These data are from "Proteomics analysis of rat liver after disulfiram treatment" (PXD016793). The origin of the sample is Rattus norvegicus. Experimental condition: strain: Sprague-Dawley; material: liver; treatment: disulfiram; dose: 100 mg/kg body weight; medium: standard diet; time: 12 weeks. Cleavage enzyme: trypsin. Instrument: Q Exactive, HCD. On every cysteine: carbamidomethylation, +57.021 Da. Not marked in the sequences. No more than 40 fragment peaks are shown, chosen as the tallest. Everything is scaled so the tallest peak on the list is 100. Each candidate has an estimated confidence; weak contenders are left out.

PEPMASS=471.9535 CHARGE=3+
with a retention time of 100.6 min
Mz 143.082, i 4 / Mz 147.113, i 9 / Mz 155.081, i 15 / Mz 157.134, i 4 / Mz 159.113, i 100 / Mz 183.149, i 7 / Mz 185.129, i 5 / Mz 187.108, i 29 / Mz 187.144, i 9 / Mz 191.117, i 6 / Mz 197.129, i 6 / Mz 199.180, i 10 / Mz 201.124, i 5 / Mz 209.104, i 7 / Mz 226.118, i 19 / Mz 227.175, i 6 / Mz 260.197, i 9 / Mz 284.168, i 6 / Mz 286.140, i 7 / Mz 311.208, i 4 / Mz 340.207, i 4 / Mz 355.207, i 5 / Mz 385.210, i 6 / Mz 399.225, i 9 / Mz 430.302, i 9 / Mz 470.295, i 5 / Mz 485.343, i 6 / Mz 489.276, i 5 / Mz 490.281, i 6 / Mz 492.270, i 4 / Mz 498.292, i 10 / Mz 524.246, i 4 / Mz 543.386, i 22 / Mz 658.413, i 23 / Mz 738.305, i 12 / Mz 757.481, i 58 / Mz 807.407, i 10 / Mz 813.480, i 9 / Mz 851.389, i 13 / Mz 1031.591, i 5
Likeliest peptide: GVLLAFAEQPIKK, probable
Modifications: none
Chemical formula: C67H112N16O17
Monoisotopic mass: 1412.8391 Da
Explained intensity: 6%
Source protein: FGGY carbohydrate kinase domain-containing protein (Fggy, F1LSP9)
Species: Rattus norvegicus
Residues the ladder does not order: G1-L4, A5-F6, A7-Q9, P10-K12
Peak labels:
m/z 147.113: y1
m/z 485.343: y4
m/z 813.480: y7
m/z 1031.591: y9